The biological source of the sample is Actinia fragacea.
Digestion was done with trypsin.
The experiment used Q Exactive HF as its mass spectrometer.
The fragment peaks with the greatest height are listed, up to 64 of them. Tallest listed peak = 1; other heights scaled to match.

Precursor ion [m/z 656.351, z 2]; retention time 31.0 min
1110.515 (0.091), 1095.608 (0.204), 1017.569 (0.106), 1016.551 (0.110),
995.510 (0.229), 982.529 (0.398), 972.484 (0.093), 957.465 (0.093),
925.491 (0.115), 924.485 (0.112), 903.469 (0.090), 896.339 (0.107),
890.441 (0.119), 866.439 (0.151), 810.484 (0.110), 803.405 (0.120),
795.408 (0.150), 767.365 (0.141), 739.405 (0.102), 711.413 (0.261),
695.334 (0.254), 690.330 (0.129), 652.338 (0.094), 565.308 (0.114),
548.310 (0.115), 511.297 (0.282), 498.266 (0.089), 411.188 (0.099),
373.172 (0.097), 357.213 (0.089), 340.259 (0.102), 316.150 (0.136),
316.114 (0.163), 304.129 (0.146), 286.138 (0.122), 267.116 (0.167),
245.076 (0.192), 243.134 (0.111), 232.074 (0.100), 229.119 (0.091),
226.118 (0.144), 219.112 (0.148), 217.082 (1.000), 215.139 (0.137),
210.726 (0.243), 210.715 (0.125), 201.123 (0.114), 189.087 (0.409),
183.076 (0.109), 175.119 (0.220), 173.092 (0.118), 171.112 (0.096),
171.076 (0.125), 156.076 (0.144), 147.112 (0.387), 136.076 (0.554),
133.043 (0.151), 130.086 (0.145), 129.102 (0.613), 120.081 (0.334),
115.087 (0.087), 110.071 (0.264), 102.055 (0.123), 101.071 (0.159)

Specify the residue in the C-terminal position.
Lysine, i.e. K.

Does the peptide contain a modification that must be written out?
No reportable modification.

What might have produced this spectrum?
SELGDVTVHNIK, probability 99%

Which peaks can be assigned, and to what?
- immonium E, 102.06
- immonium H, 110.07
- y1-H2O, 129.10
- y1-NH3, 130.09
- y1, 147.11
- a2, 189.09
- b2, 217.08
- LGD internal, 286.14
- DVT internal, 316.15
- y3-NH3, 357.21
- GDVT internal, 373.17
- y4, 511.30
- y10++, 548.31
- y6, 711.41
- y7, 810.48
- y9, 982.53
- y10, 1095.61

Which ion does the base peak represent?
m/z 217.082 is labelled b2, which refers to the first 2 residues (SE), charge 1+.

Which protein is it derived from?
N-terminal methionine N(alpha)-acetyltransferase NatE (LOC116291812, A0A6P8HGD2, Actinia tenebrosa), residues 7 to 18.